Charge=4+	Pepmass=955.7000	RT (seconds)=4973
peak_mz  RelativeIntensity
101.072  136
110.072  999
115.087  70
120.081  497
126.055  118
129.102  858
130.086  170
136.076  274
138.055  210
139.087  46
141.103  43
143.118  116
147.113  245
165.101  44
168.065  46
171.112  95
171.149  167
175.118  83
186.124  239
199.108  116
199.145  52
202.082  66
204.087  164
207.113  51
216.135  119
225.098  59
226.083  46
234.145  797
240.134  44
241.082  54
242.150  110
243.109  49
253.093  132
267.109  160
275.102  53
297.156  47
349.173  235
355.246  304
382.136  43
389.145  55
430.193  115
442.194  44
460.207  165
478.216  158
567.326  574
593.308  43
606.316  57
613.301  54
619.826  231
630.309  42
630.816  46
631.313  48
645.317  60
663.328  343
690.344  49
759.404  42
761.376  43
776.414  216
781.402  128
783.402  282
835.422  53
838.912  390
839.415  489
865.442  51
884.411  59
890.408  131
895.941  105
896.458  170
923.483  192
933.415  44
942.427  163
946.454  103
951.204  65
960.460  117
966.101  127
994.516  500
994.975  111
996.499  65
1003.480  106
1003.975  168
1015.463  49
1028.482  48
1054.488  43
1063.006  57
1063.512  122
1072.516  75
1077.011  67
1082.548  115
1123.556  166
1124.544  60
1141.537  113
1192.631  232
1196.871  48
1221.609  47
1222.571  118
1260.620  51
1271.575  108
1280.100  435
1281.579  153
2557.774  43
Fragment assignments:
y1+	147.113
y2+	234.145
y3+	349.173
y4+	478.216
y5+	606.316
y6+	663.328
y7+	776.414
y8+	923.483
y9+	994.516
y10+	1123.556
y11+	1260.620
y11++	630.816
y17++	1015.463
b2+	199.145
b3+	355.246
b5+	567.326
b7+	783.402
b10+	1082.548
b11++	619.826
b14++	781.402
b15++	838.912
b16++	895.941
b17++	960.460
b18++	1003.975
b20++	1141.537
y1-H2O+	129.102
y1-NH3+	130.086
y2-H2O+	216.135
y4-H2O+	460.207
y6-H2O+	645.317
y16-NH3++	942.427
b11-NH3+	1221.609
b18-H2O++	994.975
b22-H2O++	1271.575
a2+	171.149
parent-H2O++++	951.204
internal LG-CO	143.118
internal LG	171.112
internal GK	186.124
internal DH-CO	225.098
internal DH	253.093
internal HE	267.109
internal DHE	382.136
internal GKED	430.193
imm. Q	101.072
imm. H	110.072
imm. F	120.081
imm. Y	136.076
y11++ isotope	631.313
b15++ isotope	839.415
Putative peptide: VVRPDSELGERPPEDNQ[+0.9840]SFQYDHEAFLGKEDSK
Confidence: likely
Runners-up: VVRPDSELGERPPEDNQSFQ[+0.9840]YDHEAFLGKEDSK (unlikely); VVRPDSELGERPPEDNQSFQYDHEAFLGKEDSK as its M+1 isotope (unlikely)
Measured neutral mass: 3818.771 Da

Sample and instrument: The sample was obtained from Homo sapiens. The sample: strain: HUVEC (primary human umbilical vein endothelial cells); material: endothelial cells; extract: cytoplasmic protein fraction; treatment: untreated control; method: Q Exactive, data-dependent acquisition, label-free. The proteins underwent trypsin digestion. Ions fragmented via HCD.